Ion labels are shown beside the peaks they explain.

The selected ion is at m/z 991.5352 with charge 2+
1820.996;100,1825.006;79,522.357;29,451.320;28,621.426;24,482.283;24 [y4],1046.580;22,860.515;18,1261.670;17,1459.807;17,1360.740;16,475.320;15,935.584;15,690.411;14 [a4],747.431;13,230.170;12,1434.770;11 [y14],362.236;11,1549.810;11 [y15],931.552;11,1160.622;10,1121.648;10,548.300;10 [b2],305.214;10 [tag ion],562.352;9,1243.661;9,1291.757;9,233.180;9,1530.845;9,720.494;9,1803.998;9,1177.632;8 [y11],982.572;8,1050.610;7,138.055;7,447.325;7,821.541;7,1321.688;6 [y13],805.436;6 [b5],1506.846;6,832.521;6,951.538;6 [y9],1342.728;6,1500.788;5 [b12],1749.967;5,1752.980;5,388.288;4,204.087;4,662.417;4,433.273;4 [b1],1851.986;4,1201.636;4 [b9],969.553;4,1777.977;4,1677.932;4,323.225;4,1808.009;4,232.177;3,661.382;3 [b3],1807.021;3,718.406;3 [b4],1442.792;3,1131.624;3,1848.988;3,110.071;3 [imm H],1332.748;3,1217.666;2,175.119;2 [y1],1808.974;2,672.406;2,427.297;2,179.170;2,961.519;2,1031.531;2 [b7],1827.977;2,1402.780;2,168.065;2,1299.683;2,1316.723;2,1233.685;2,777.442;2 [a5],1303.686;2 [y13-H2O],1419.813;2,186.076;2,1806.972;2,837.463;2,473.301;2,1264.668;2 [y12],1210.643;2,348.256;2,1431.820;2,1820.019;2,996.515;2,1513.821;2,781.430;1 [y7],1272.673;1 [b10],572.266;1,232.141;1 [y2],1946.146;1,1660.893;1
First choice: (tmtpro)-QDLGSPEGIALDHLGR [almost certain]
Mods: a TMTpro tag on the N-terminus; Calculated mass: 1981.0553 Da; Mass error: +0.3 ppm; Matched intensity: 17%; Bonds covered: 11 of 15; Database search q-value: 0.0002; Protein match: Nidogen 1 (Nid1, F1LM84); Organism: Rattus norvegicus; Observed mass: 1981.056 Da; Residues the ladder does not order: P6-E7, G8-I9, L11-D12, H13-L14

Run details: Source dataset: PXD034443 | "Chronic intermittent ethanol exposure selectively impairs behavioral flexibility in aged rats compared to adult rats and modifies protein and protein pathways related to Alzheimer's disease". organism=Rattus norvegicus. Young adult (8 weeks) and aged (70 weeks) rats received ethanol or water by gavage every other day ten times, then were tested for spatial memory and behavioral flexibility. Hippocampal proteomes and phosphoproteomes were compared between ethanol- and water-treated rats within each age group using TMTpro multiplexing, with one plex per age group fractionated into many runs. Recorded for this sample: material: hippocampus; time: aged (70 weeks old at start); tmt mix: ethanol gavage and water gavage rats; fraction: 17. Cleaved with trypsin. The peptides were measured on Q Exactive HF.